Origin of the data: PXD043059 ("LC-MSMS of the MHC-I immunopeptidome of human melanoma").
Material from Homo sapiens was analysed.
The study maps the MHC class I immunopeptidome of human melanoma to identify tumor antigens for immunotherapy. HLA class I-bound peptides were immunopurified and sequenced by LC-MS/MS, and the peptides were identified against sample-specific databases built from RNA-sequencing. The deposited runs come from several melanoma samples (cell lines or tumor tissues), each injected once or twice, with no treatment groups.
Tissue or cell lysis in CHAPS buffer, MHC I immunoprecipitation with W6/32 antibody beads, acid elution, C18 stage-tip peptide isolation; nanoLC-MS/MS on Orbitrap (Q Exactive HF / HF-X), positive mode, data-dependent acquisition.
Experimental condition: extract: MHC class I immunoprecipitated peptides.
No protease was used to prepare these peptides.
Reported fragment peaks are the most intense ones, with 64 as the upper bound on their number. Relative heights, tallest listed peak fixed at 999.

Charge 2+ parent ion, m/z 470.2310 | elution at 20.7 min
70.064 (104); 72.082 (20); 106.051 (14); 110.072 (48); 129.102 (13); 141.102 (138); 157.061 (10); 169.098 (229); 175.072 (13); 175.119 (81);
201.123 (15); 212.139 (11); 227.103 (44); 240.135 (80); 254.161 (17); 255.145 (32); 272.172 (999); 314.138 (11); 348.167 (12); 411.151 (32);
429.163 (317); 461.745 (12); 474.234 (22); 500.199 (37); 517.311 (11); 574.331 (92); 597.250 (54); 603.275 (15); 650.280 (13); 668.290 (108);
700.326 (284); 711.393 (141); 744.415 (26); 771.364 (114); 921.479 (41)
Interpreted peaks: 175.119 -> y1 +R, 272.172 -> y2 +P, 474.234 -> y4 +SD, 603.275 -> y5 +E, 700.326 -> y6 +P, 771.364 -> y7 +A, 169.098 -> b2 +AP, 240.135 -> b3 +A, 668.290 -> b7, 254.161 -> y2-H2O, 255.145 -> y2-NH3, 650.280 -> b7-H2O, 141.102 -> a2, 212.139 -> a3, 227.103 -> internal PE, 314.138 -> internal PES, 429.163 -> internal PESD, 597.250 -> internal PAPESD, 70.064 -> imm(P)
Possible peptides:
* APAPESDPR (secure)
Molecular formula: C39H62N12O15
Matched intensity: 83%
Bonds covered: 6 of 8
Organism: Homo sapiens